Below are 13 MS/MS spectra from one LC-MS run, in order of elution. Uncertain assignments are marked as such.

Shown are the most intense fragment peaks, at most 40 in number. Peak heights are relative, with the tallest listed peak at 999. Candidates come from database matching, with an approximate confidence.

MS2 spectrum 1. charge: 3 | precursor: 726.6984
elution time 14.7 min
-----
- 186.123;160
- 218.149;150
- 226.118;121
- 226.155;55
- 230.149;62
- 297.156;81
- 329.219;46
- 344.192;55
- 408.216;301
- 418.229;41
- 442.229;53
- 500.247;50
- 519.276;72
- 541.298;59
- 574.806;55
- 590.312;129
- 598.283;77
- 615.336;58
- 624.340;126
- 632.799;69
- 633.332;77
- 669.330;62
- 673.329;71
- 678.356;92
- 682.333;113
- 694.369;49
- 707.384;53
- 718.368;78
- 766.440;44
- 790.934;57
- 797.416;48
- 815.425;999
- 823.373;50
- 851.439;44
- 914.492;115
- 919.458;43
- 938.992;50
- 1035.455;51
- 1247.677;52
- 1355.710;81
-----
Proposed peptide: GKSASS(ph)PKPDTKVPQATAEAK
How sure: 0.75
Competing matches: GKSAS(ph)SPKPDTKVPQATAEAK - 0.20
Localization is not certain.
Interpreted peaks (first sequence): 186.12 is b2, 218.15 is y2, 226.12 is internal-PQ, 226.16 is internal-PK, 230.15 is internal-TK, 297.16 is internal-PQA, 329.22 is internal-TKV, 344.19 is b4, 408.22 is y8(2+), 418.23 is y4, 442.23 is internal-KPDT, 500.25 is b6-98, 519.28 is y5, 541.30 is internal-PDTKV, 590.31 is y6, 598.28 is internal-PQATAE, 632.80 is b12(2+), 673.33 is b13-18(2+), 678.36 is y13(2+), 682.33 is b13(2+), 718.37 is y7, 790.93 is y15(2+), 797.42 is y8-18, 815.43 is y8, 823.37 is b8, 914.49 is y9, 1035.46 is b10, 1355.71 is y13

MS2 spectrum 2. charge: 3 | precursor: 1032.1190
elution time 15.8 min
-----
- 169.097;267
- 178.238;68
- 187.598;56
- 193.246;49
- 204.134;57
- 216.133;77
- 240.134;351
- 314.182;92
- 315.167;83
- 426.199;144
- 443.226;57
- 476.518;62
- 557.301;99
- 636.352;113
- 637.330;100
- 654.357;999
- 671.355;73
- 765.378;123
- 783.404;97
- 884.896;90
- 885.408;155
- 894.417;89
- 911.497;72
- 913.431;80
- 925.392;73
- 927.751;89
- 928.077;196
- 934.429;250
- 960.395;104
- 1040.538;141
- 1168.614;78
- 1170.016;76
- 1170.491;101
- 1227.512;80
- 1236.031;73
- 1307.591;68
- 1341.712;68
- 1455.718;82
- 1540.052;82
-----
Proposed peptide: SKPAAADS(ph)EGEEEEEDTAKEKEPPQQGK
How sure: 0.65
Competing matches: SKPAAADSEGEEEEEDT(ph)AKEKEPPQQGK - 0.25
Localization is not certain.
Interpreted peaks (first sequence): 169.10 is internal-PA, 204.13 is y2, 216.13 is b2, 240.13 is internal-PAA, 314.18 is y3-18, 315.17 is y3-17, 426.20 is internal-PAAAD, 443.23 is y4-17, 557.30 is y5, 637.33 is y6-17, 654.36 is y6, 765.38 is y7-18, 783.40 is y7, 911.50 is y8, 913.43 is y16-17(2+), 1040.54 is y9, 1168.61 is y10, 1227.51 is y21(2+), 1236.03 is y22-98(2+), 1455.72 is y13

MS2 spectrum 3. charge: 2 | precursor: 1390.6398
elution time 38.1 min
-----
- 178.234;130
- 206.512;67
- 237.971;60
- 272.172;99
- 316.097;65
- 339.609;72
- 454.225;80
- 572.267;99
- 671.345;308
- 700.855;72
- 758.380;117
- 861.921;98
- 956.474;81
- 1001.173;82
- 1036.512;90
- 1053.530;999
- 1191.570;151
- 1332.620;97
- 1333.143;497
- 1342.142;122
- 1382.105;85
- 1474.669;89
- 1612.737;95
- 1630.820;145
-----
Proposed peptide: KQAEDTISNASSQLSS(ph)PPTSPQSSPR
How sure: 0.40
Competing matches: KQAEDTISNASS(ph)QLSSPPTSPQSSPR - 0.05; other - 0.55
Localization is not certain.
Interpreted peaks (first sequence): 272.17 is y2, 572.27 is b5, 671.35 is y6, 758.38 is y7, 956.47 is y9, 1036.51 is y10-17, 1053.53 is y10

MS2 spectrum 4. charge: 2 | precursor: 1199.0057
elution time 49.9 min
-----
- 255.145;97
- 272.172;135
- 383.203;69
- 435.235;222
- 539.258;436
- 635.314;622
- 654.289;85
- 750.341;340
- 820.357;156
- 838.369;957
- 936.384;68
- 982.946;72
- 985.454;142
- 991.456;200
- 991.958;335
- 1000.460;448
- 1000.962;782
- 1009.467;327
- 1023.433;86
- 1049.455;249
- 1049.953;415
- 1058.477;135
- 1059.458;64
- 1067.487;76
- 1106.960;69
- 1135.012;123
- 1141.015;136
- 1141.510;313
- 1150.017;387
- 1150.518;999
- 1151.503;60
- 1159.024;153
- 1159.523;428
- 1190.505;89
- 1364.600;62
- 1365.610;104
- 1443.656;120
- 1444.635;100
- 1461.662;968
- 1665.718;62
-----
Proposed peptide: SPDPERSS(ph)PPMLSADDAEYPR
How sure: 0.85
Competing matches: other - 0.15
Formula: C97H150N27O40PS | Theoretical neutral mass: 2395.9992 Da | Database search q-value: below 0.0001
Interpreted peaks: 255.15 is y2-17, 272.17 is y2, 383.20 is internal-PER, 435.24 is y3, 635.31 is y5, 750.34 is y6, 838.37 is b8-98, 1000.46 is y18-98(2+), 1000.96 is y18-98(2+) isotope, 1023.43 is y9, 1049.46 is y18(2+), 1049.95 is y18(2+) isotope, 1106.96 is y19(2+), 1150.02 is precursor-98(2+), 1150.52 is precursor-98(2+) isotope, 1190.51 is precursor-17(2+), 1364.60 is y12, 1443.66 is y13-18, 1444.64 is y13-17, 1461.66 is y13

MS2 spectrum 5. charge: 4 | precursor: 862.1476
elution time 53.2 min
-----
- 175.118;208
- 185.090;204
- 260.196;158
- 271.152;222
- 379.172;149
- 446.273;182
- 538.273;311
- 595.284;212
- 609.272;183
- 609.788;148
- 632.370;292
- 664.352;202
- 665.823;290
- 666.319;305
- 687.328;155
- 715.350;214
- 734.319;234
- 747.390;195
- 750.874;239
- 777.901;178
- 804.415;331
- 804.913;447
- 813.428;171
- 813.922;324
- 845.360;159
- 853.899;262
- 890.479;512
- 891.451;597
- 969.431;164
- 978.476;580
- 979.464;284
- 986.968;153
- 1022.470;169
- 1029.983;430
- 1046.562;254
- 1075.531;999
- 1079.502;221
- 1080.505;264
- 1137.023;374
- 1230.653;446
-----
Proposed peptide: NRPVS(ph)QPTSFALHHAASC(cam)DVDPSSGDSVSLAR
How sure: 0.80
Competing matches: NRPVSQPTS(ph)FALHHAASC(cam)DVDPSSGDSVSLAR - 0.05; other - 0.15
Localization is not certain.
Interpreted peaks (first sequence): 175.12 is y1, 185.09 is internal-PS, 271.15 is b2, 446.27 is y4, 538.27 is y11(2+), 632.37 is y6, 664.35 is b6-98, 747.39 is y7, 777.90 is b14-98(2+), 804.42 is y8, 813.43 is b15-98(2+), 853.90 is b15-17(2+), 891.45 is y9, 978.48 is y10, 1029.98 is b19-98(2+), 1075.53 is y11, 1079.50 is b20-98(2+), 1137.02 is b21-98(2+)

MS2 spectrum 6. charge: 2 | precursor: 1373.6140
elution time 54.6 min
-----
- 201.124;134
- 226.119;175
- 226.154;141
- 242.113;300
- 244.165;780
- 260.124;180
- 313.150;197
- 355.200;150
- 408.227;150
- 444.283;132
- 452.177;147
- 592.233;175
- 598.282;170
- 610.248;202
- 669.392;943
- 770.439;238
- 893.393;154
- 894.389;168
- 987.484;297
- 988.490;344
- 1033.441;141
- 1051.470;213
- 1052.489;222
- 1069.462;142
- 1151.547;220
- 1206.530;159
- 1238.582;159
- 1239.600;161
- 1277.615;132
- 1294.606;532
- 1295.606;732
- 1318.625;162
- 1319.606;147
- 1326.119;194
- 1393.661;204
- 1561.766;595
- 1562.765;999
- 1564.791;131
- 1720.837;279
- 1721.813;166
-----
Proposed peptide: TASISSS(ph)PSEGTPAVGSYGC(cam)TPQSLPK
How sure: 0.40
Competing matches: TASISSSPSEGT(ph)PAVGSYGC(cam)TPQSLPK - 0.25; TASISSSPS(ph)EGTPAVGSYGC(cam)TPQSLPK - 0.10; TASISS(ph)SPSEGTPAVGSYGC(cam)TPQSLPK - 0.05; other - 0.20
Localization is not certain.
Interpreted peaks (first sequence): 201.12 is internal-SI, 226.12 is internal-PQ, 226.15 is y2-18, 242.11 is b3-18, 244.17 is y2, 260.12 is b3, 313.15 is internal-PQS, 355.20 is b4-18, 444.28 is y4, 669.39 is y6, 770.44 is y7, 987.48 is y9, 988.49 is y9 isotope, 1238.58 is y25-98(2+), 1294.61 is y12, 1295.61 is y12 isotope, 1561.77 is y15, 1562.77 is y15 isotope

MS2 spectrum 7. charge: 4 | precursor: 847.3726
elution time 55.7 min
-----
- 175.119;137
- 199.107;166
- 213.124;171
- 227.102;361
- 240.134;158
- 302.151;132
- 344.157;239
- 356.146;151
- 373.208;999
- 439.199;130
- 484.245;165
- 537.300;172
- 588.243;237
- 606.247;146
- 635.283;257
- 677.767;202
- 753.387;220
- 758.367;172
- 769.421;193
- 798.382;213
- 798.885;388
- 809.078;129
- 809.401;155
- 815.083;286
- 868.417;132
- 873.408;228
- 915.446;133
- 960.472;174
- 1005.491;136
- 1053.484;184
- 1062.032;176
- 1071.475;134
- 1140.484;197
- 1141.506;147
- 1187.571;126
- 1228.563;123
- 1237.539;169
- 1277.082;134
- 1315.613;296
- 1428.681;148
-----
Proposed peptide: SGSGMSVISSSSVDQRLPEEPSS(ph)EDEQQPEK
How sure: 0.10
Competing matches: SGSGMSVISSSSVDQRLPEEPS(ph)SEDEQQPEK - 0.10; SGSGMSVISS(ph)SSVDQRLPEEPSSEDEQQPEK - 0.05; SGSGMSVISSSS(ph)VDQRLPEEPSSEDEQQPEK - 0.05; other - 0.70
Localization is not certain.
Interpreted peaks (first sequence): 356.15 is internal-PEE, 373.21 is y3, 484.25 is y4-17, 588.24 is b7-18, 606.25 is b7, 758.37 is y6, 873.41 is y7, 1071.48 is y9-98

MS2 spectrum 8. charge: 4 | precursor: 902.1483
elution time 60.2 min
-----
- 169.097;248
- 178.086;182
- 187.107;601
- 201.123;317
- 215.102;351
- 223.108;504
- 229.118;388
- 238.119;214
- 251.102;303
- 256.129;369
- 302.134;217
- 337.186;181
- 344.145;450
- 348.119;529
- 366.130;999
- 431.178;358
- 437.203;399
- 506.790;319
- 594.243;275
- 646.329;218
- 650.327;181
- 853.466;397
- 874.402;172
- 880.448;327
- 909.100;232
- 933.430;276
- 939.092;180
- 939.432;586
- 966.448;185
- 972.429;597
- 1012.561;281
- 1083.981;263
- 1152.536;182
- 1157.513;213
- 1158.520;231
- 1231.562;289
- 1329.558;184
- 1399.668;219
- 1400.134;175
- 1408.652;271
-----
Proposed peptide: YSDVEVPASVTGHSFAS(ph)DGDSGTC(cam)SPLRHSFQK
How sure: 0.20
Competing matches: YSDVEVPASVTGHSFASDGDSGTC(cam)S(ph)PLRHSFQK - 0.15; YSDVEVPASVTGHSFASDGDS(ph)GTC(cam)SPLRHSFQK - 0.05; YSDVEVPASVTGHS(ph)FASDGDSGTC(cam)SPLRHSFQK - 0.05; other - 0.55
Localization is not certain.
Interpreted peaks (first sequence): 223.11 is a2, 238.12 is internal-PAS-18, 251.10 is b2, 256.13 is internal-PAS, 302.13 is internal-SDV, 344.15 is internal-DVE, 348.12 is b3-18, 366.13 is b3, 431.18 is internal-SDVE, 506.79 is y8(2+), 594.24 is b5, 646.33 is y5, 966.45 is y18-98(2+), 1012.56 is y8, 1329.56 is y24(2+), 1399.67 is y12-18

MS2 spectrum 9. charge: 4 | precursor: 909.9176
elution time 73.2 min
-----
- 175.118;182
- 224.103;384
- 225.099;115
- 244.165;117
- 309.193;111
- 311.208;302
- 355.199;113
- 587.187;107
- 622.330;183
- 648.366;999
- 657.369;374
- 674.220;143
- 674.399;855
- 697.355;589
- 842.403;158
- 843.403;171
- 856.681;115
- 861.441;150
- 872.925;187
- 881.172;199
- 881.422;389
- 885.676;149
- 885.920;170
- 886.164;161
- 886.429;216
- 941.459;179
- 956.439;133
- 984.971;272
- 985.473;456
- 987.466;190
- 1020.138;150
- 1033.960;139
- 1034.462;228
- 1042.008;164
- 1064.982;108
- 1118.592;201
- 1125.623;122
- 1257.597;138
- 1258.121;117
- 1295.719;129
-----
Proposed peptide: ATS(ph)LKSSEAAGSSSLISHC(cam)SSDPADRLS(ph)PFLAAR
How sure: 0.25
Competing matches: AT(ph)SLKSSEAAGSSSLISHC(cam)SSDPADRLS(ph)PFLAAR - 0.20; ATSLKSS(ph)EAAGSSSLISHC(cam)SSDPADRLS(ph)PFLAAR - 0.15; ATSLKS(ph)SEAAGSSSLISHC(cam)SSDPADRLS(ph)PFLAAR - 0.10; other - 0.30
Localization is not certain.
Interpreted peaks (first sequence): 175.12 is y1, 225.10 is internal-SH, 355.20 is b4-98, 648.37 is y12-98(2+), 674.40 is y6, 697.36 is y12(2+), 872.93 is y16-98(2+), 941.46 is y17-98(2+), 984.97 is y18-98(2+), 985.47 is y18-98(2+) isotope, 1033.96 is y18(2+), 1034.46 is y18(2+) isotope, 1295.72 is y12-98

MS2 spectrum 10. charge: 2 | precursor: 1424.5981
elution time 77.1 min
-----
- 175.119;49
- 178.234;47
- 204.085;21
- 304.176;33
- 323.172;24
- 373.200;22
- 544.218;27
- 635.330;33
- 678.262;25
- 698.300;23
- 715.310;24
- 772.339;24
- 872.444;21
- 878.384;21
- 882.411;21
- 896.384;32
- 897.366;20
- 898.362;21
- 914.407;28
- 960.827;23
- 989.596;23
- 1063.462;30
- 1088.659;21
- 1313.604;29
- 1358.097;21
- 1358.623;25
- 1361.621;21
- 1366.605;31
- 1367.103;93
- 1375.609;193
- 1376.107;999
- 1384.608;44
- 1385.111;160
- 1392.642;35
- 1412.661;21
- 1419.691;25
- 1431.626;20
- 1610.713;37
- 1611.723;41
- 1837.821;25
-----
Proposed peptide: RFSFC(cam)FS(ph)PEPEAEAQAAAGPGPC(cam)ER
How sure: 0.80
Competing matches: RFS(ph)FC(cam)FSPEPEAEAQAAAGPGPC(cam)ER - 0.10
Localization is not certain.
Interpreted peaks (first sequence): 175.12 is y1, 304.18 is b2, 373.20 is b3-18, 544.22 is y4-17, 698.30 is b5, 715.31 is y6, 772.34 is y7, 896.38 is y9-18, 897.37 is y9-17, 898.36 is y9-17 isotope, 914.41 is y9, 1313.60 is y13, 1366.61 is b11-98, 1375.61 is precursor-98(2+), 1384.61 is y14, 1610.71 is y16, 1611.72 is y16 isotope

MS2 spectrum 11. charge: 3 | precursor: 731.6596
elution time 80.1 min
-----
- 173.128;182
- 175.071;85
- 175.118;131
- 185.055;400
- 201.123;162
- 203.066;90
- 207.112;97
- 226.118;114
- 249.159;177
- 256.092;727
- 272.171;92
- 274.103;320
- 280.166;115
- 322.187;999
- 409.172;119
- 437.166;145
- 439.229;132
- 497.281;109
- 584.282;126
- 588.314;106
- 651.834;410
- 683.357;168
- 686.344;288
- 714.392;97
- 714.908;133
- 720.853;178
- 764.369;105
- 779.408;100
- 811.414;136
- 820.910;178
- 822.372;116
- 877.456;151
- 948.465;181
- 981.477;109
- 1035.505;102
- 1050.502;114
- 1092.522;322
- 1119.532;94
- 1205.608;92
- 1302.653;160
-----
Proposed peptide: DSAYISSS(ph)PLGSHQVFDFR
How sure: 0.90
Competing matches: DSAYIS(ph)SSPLGSHQVFDFR - 0.05
Localization is not certain.
Formula: C94H138N25O34P | Theoretical neutral mass: 2191.9576 Da
Interpreted peaks (first sequence): 173.13 is internal-IS-28, 175.07 is a2, 175.12 is y1, 185.06 is b2-18, 201.12 is internal-IS, 203.07 is b2, 256.09 is b3-18, 274.10 is b3, 322.19 is y2, 409.17 is a4, 437.17 is b4, 584.28 is y4, 651.83 is y11(2+), 683.36 is y5, 686.34 is y12-98(2+), 811.41 is y6, 822.37 is y14(2+), 948.47 is y7, 1035.51 is y8, 1092.52 is y9, 1205.61 is y10, 1302.65 is y11

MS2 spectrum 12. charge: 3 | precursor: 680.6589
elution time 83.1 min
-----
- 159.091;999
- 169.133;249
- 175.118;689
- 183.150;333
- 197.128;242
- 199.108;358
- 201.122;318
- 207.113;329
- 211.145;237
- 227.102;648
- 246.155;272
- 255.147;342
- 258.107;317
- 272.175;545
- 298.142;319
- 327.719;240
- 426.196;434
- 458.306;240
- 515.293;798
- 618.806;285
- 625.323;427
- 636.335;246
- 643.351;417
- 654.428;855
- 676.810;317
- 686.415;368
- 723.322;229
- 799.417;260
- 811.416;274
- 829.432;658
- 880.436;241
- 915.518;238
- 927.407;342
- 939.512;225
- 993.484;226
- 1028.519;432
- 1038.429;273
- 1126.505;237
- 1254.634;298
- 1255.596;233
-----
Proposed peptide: WLSTSIPEAQWQSS(ph)LAR
How sure: 0.60
Competing matches: WLSTSIPEAQWQS(ph)SLAR - 0.30
Localization is not certain.
Interpreted peaks (first sequence): 159.09 is imm W, 175.12 is y1, 183.15 is internal-IP-28, 199.11 is internal-PE-28, 201.12 is internal-LS, 211.15 is internal-IP, 227.10 is internal-PE, 246.16 is y2, 272.18 is a2, 426.20 is internal-PEAQ, 515.29 is y5-98, 643.35 is y6-98, 723.32 is y6-18, 829.43 is y7-98, 927.41 is y7, 1028.52 is y9-98, 1038.43 is y8-17, 1126.51 is y9

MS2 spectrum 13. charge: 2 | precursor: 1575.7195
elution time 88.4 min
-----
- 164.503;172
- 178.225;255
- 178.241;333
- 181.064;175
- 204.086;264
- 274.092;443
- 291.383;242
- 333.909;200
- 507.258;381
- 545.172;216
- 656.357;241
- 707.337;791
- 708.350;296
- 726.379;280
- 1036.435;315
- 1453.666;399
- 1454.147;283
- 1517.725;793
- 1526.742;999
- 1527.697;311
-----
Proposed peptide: KKSEPSS(ph)PDHGSSAIEQDLAALDAEMTQK
How sure: 0.40
Competing matches: KKS(ph)EPSSPDHGSSAIEQDLAALDAEMTQK - 0.05; KKSEPS(ph)SPDHGSSAIEQDLAALDAEMTQK - 0.05; other - 0.50
Localization is not certain.
Interpreted peaks (first sequence): 507.26 is y4, 707.34 is y6, 726.38 is b7-98, 1036.44 is b9, 1453.67 is b28-98(2+), 1526.74 is precursor-98(2+)

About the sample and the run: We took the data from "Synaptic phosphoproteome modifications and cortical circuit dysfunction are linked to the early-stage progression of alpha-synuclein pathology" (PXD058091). Organism of origin: Mus musculus. The sample: strain: C57; material: sensorimotor cortex homogenate; treatment: alpha-synuclein preformed fibrils; time: 3 months post-injection; extract: phosphopeptide enrichment (PolyMAC). Peptides were generated by digestion with trypsin. The spectra come from Orbitrap Fusion Lumos, and fragmentation was by HCD.